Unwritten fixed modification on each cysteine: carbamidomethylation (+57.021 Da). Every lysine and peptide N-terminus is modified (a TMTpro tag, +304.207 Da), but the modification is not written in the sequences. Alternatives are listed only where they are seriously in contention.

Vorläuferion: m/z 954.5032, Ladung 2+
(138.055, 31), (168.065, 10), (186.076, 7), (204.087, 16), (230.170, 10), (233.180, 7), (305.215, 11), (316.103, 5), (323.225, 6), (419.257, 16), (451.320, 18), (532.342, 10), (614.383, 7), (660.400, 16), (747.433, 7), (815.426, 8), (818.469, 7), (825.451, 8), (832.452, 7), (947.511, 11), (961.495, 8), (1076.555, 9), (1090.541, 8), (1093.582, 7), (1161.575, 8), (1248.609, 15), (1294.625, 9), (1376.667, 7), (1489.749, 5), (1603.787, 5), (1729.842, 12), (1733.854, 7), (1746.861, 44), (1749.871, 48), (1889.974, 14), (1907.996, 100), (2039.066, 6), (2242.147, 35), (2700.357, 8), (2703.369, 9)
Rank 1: NLQSAEEW[+31.9898]YK
How sure: probable, 90%
Formula: C73[13C]14H132N16[15N]4O27 | Precursor mass error: -0.2 ppm | Cleavages seen: 9 of 9 | Protein's organism: Rattus norvegicus | Residues whose order the peaks leave open: none
Interpreted peaks:
- 1907.996: precursor
- 451.320: y1
- 419.257: b1
- 660.400: b3
- 1248.609: y7
- 947.511: b6
- 305.215: intact tag
- 532.342: b2
- 1076.555: b7
- 1294.625: b8
- 961.495: y4
- 1161.575: y6
- 815.426: y3-NH3
- 1090.541: y5
- 747.433: b4
- 832.452: y3
- 818.469: b5
- 614.383: y2
- 1376.667: y8
- 1489.749: y9

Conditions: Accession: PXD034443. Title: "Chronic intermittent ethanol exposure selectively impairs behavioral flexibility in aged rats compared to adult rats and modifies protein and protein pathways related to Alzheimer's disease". Derived from Rattus norvegicus. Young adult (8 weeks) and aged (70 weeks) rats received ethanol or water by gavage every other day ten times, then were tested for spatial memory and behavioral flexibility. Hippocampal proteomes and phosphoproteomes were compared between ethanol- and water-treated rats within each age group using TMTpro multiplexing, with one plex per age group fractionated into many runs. The sample: material: hippocampus; time: aged (70 weeks old at start); tmt mix: ethanol gavage and water gavage rats; fraction: 1. The peptides come from proteins digested with trypsin. Acquisition was done on Q Exactive HF.